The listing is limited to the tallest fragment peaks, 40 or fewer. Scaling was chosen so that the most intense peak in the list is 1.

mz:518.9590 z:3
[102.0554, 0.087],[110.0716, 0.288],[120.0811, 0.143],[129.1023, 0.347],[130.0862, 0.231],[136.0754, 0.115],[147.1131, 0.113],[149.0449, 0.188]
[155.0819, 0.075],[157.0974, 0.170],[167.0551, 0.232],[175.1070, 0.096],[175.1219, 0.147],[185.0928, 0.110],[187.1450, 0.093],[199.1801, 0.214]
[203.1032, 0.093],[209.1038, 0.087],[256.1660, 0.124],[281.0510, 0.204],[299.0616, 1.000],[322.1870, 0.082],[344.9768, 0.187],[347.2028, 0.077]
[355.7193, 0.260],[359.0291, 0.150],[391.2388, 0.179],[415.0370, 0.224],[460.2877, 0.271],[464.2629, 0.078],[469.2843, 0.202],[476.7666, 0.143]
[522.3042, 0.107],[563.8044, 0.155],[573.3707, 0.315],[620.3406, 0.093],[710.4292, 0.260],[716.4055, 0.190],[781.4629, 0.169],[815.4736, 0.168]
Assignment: TTLISSHVNQSVIR 0.99
Modifications: none | Elemental formula: C66H115N21O22 | Calculated monoisotopic mass: 1553.8526 Da | Error: +1.7 ppm | Matched intensity: 20% | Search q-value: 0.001 | Neutral mass: 1553.855 Da
Fragment assignments:
[102.0554, 0.087] [?],[110.0716, 0.288] [immonium H],[120.0811, 0.143] [?],[129.1023, 0.347] [?],[130.0862, 0.231] [?],[136.0754, 0.115] [?],[147.1131, 0.113] [?],[149.0449, 0.188] [?]
[155.0819, 0.075] [?],[157.0974, 0.170] [?],[167.0551, 0.232] [?],[175.1070, 0.096] [a2],[175.1219, 0.147] [y1],[185.0928, 0.110] [b2-H2O],[187.1450, 0.093] [?],[199.1801, 0.214] [?]
[203.1032, 0.093] [b2],[209.1038, 0.087] [?],[256.1660, 0.124] [?],[281.0510, 0.204] [?],[299.0616, 1.000] [?],[322.1870, 0.082] [?],[344.9768, 0.187] [?],[347.2028, 0.077] [?]
[355.7193, 0.260] [?],[359.0291, 0.150] [?],[391.2388, 0.179] [?],[415.0370, 0.224] [?],[460.2877, 0.271] [?],[464.2629, 0.078] [?],[469.2843, 0.202] [?],[476.7666, 0.143] [y8²⁺]
[522.3042, 0.107] [?],[563.8044, 0.155] [y10²⁺],[573.3707, 0.315] [?],[620.3406, 0.093] [y11²⁺],[710.4292, 0.260] [?],[716.4055, 0.190] [y6],[781.4629, 0.169] [?],[815.4736, 0.168] [y7]

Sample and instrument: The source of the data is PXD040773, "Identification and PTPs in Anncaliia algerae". The sample was prepared from Anncaliia algerae. The protease here was trypsin. Acquisition: HCD on Q Exactive HF.